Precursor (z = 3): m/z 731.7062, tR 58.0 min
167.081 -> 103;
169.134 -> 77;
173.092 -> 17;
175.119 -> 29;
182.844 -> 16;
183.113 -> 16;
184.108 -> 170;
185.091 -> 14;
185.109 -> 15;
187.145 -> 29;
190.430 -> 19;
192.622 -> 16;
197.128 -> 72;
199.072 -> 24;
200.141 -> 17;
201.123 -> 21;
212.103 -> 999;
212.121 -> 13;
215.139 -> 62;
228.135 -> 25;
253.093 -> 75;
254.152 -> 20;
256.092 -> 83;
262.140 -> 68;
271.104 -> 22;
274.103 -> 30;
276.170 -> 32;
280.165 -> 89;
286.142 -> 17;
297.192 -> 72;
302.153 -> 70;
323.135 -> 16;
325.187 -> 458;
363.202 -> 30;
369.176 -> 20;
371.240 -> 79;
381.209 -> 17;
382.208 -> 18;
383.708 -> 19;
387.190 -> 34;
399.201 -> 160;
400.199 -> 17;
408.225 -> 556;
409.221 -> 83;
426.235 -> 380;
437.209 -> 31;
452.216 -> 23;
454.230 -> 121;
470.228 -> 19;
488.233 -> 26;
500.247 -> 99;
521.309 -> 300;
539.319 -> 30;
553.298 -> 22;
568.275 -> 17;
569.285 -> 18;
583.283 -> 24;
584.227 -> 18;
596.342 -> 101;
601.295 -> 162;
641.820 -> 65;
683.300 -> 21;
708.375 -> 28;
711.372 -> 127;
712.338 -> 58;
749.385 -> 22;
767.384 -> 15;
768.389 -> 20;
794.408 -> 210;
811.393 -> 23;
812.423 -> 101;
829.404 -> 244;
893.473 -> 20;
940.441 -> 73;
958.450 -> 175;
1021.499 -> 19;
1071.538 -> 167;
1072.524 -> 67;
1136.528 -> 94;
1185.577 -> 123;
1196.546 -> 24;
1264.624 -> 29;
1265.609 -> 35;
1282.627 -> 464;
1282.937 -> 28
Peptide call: (+57.02)-PGITLGDTVPNLEVETTHDK
Est. probability: 75%
Next best: something else, probability 25%
Observed mass: 2192.097 Da
Assigned peaks:
169.134: int. VP-CO
183.113: int. TV-H2O
184.108: a2+
187.145: int. IT-CO
197.128: int. VP
200.141: int. NL-CO
201.123: int. TV
212.103: b2+
215.139: int. IT
228.135: int. NL
253.093: int. HD
256.092: int. GDT-H2O
262.140: y2+
274.103: int. GDT
286.142: int. LGD
297.192: a3+
325.187: b3+
387.190: int. TLGD
399.201: y3+
408.225: b4-H2O+
426.235: b4+
454.230: int. PNLE
500.247: y4+
521.309: b5-H2O+
539.319: b5+
553.298: int. PNLEV
583.283: y5-H2O+
596.342: b6+
601.295: y5+
641.820: y11++
711.372: b7+
794.408: b8-H2O+
811.393: y7-H2O+
812.423: b8+
829.404: y7+
893.473: b9-H2O+
940.441: y8-H2O+
958.450: y8+
1071.538: y9+
1185.577: y10+
1264.624: y11-H2O+
1265.609: y11-NH3+
1282.627: y11+

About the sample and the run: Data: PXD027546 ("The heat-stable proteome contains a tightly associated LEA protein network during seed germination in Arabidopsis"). The sample originates from Arabidopsis thaliana. The sample: strain: Col-0; genotype: wild type; extract: heat-stable protein fraction. Protein digestion was performed with trypsin. Precursors were fragmented using HCD; instrument: Q Exactive HF.